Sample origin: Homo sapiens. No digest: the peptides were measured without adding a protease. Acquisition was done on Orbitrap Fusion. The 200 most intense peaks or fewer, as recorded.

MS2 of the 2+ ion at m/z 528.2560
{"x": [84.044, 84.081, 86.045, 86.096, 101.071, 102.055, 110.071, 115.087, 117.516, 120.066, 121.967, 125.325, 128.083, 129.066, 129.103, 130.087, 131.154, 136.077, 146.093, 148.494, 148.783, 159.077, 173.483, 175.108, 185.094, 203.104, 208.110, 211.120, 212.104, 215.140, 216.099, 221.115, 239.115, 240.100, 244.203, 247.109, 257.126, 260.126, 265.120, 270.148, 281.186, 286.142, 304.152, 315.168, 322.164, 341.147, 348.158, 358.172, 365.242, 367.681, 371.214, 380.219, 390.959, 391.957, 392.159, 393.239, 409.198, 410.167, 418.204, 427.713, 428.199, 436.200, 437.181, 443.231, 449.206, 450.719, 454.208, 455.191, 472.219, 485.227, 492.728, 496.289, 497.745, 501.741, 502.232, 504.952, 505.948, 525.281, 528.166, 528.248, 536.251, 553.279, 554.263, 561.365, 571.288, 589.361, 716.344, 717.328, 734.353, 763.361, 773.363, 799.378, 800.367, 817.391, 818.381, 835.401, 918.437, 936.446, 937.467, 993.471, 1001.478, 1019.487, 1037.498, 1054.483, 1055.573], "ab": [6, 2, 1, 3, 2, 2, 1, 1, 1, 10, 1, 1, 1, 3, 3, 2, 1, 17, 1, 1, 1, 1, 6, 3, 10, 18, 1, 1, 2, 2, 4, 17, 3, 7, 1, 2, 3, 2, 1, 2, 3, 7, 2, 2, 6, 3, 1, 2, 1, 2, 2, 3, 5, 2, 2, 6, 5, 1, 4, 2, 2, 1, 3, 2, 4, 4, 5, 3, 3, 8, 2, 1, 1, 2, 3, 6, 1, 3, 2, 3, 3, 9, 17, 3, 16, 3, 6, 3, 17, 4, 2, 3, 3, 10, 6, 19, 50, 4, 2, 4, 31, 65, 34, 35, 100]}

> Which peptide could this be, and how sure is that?
#1 QQTNVYTTT - 0.99

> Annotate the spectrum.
[(918.44, "b8-H2O"), (835.40, "b7"), (203.10, "y2-H2O"), (221.12, "y2"), (136.08, "Imm-Y"), (734.35, "b6"), (554.26, "b5-NH3"), (571.29, "b5"), (120.07, "y1"), (817.39, "b7-H2O"), (553.28, "b5-H2O"), (485.23, "y4"), (240.10, "b2-NH3"), (322.16, "y3"), (84.04, "Imm-Q-NH3"), (716.34, "b6-H2O"), (818.38, "b7-NH3"), (454.21, "b4-H2O"), (936.45, "b8"), (257.13, "b2"), (717.33, "b6-NH3"), (239.12, "b2-H2O"), (341.15, "b3-NH3"), (455.19, "b4-NH3"), (472.22, "b4"), (315.17, "int TNV"), (101.07, "a1"), (102.06, "y1-H2O"), (443.23, "int QTNV"), (304.15, "y3-H2O"), (358.17, "b3")]

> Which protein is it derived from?
Semaphorin-5B (SEMA5B, Q9P283), residues 1118 to 1126.

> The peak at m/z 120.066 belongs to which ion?
m/z 120.066 is due to y1, that is, the last residue (T), charge 1+.

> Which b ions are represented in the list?
b2, b3, b4, b5, b6, b7 and b8.